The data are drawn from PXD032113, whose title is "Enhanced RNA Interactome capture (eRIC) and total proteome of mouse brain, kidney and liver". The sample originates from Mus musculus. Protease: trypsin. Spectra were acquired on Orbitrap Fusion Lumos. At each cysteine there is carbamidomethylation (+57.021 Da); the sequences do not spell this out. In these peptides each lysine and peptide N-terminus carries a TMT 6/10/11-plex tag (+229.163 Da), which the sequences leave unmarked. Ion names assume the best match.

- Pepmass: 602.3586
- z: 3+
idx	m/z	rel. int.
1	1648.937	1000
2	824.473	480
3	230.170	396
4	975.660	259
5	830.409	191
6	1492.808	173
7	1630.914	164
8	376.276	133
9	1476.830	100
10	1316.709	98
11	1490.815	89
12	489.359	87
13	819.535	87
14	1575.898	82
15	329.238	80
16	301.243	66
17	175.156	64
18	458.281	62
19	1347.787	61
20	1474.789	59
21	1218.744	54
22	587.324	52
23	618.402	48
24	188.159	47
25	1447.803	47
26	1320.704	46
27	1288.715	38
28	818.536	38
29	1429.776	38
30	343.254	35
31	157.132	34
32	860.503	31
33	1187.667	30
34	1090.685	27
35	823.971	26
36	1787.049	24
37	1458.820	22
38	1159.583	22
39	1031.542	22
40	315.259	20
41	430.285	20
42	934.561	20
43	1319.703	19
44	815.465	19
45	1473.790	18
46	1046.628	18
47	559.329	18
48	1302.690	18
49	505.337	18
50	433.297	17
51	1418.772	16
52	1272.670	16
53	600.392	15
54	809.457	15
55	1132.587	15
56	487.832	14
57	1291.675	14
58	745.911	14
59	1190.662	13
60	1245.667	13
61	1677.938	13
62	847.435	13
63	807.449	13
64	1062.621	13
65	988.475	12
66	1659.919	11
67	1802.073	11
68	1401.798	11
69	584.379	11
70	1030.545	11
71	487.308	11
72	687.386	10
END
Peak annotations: 230.170 cleaved tag, 301.243 a1, 329.238 b1, 376.276 y1, 430.285 a2, 458.281 b2, 489.359 y2, 559.329 a3, 587.324 b3, 600.392 y3-H2O, 618.402 y3, 830.409 b5, 975.660 y4, 1090.685 y5, 1187.667 b6, 1218.744 y6, 1288.715 a7, 1316.709 b7, 1347.787 y7, 1458.820 y8-H2O, 1476.830 y8
Proposed sequence: VEEQDKEIK (high)
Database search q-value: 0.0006
Protein: Collagen alpha-1(XIV) chain (Col14a1, Q80X19)
Residues: 339-347
Taxon: Mus musculus
Measured neutral mass: 1804.054 Da
Residues the ladder does not order: none